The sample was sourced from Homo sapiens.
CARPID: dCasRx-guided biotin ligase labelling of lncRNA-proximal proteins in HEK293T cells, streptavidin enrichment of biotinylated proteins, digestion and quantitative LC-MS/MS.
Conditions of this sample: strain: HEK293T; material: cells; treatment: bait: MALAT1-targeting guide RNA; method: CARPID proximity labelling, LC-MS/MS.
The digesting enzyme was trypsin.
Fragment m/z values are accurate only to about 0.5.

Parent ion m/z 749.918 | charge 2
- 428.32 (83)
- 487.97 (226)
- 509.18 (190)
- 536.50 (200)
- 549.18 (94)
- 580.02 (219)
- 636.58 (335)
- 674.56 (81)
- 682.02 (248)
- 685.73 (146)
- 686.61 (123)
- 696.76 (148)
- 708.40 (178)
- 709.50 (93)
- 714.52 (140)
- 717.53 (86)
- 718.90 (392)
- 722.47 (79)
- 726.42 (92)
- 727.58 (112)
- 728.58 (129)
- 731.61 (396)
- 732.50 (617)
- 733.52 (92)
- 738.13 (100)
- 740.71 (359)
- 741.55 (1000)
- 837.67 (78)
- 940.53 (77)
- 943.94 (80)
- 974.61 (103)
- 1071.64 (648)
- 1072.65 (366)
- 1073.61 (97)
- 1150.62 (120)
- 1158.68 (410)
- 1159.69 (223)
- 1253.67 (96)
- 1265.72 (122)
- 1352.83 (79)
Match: GAVISPHYDSLLVK
Assignment confidence: very high, 99%
Formula: C69H111N17O20 | Monoisotopic mass: 1497.8191 Da | Intensity explained: 41% | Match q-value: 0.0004 | Protein match: Pyruvate carboxylase, mitochondrial (PC, P11498) | Residues: 415-428
What each peak is: 428.32: b5, 487.97: y8++, 536.50: y9++, 580.02: y10++, 636.58: y11++, 674.56: y6, 740.71: parent-H2O++, 837.67: y7, 940.53: b9, 974.61: y8, 1071.64: y9, 1072.65: y9 isotope, 1158.68: y10, 1159.69: y10 isotope, 1253.67: b12